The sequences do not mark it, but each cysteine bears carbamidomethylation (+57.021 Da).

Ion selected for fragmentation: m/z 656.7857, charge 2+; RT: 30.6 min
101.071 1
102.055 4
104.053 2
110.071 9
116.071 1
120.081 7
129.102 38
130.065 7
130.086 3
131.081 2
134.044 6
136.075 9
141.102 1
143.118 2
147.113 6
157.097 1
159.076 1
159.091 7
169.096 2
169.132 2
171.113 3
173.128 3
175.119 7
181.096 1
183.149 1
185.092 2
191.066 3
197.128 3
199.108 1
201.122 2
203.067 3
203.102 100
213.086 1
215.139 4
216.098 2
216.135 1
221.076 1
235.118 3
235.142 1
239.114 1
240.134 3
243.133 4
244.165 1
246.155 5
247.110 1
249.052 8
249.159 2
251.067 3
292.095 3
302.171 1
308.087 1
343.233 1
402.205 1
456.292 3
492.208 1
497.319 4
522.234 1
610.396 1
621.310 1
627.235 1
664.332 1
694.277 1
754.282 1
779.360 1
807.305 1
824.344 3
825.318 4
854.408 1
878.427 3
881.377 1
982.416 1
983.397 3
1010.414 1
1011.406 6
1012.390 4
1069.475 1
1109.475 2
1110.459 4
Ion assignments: y2 +PS = 203.102, y3 +V = 302.171, b2 +AP = 169.096, b5 +DTH = 522.234, b7 +GN(+0.98) = 694.277, b8 +M = 825.318, b9 +W = 1011.406, b10 +V = 1110.459, y2-H2O = 185.092, b8-H2O = 807.305, a2 = 141.102, a9 = 983.397, VP-CO internal = 169.132, VP internal = 197.128, PD internal = 213.086, TH internal = 239.114, immonium M = 104.053, immonium H = 110.071, immonium W = 159.091
Proposed sequence: APDTHGN(+0.98)MWVPS
Reliability: good
Modifications: deamidation on N7
Chemical formula: C57H81N15O19S
Theoretical neutral mass: 1311.5554 Da
Mass error: +1.1 ppm
Matched intensity: 44%
Bond coverage: 6 of 11
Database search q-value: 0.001
From protein: Tyrosyl-DNA phosphodiesterase 1 (TDP1, Q9NUW8)
Residues: 597-608
Precursor neutral mass: 1311.557 Da
Order taken from the database: A1-P2, D3-H5, G6-N7, P11-S12

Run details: The sample was obtained from Homo sapiens. Peptides were generated by digestion with trypsin. Spectra from Q Exactive, fragmentation method HCD.